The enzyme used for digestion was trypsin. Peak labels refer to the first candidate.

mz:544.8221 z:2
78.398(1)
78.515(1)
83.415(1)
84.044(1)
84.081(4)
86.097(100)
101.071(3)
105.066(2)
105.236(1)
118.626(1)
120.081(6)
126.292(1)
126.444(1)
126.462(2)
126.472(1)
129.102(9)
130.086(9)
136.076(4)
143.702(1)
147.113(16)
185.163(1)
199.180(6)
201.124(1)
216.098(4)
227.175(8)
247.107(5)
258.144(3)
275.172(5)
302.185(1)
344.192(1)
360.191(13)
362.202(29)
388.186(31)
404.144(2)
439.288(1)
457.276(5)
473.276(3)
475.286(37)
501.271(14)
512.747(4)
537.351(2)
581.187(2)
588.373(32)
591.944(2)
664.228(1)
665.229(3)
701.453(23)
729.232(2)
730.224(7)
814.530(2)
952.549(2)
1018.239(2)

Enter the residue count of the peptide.
Length: 9 residues.

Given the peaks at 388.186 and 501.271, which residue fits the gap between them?
Here the gap is 113.085, a match for leucine or isoleucine (L/I) with its residue mass of 113.084.

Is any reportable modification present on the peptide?
Yes, the following: cyclisation to pyroglutamate on the N-terminus.

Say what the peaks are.
- imm L/I, 86.097
- y4, 475.286
- y5, 588.373
- b3, 388.186
- y3, 362.202
- y6, 701.453
- y1, 147.113
- b4, 501.271
- a3, 360.191
- y1-H2O, 129.102
- y1-NH3, 130.086
- internal-IL, 227.175
- internal-IL-CO, 199.180
- y4-H2O, 457.276
- a2, 247.107
- y2, 275.172
- internal-SQ, 216.098
- imm Y, 136.076
- imm K-NH3, 84.081
- y2-NH3, 258.144
- a4, 473.276
- imm Q, 101.071
- y3-H2O, 344.192
- a1, 84.044
- internal-LS, 201.124

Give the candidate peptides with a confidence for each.
(-17.03)-QYILLLSQK (0.99)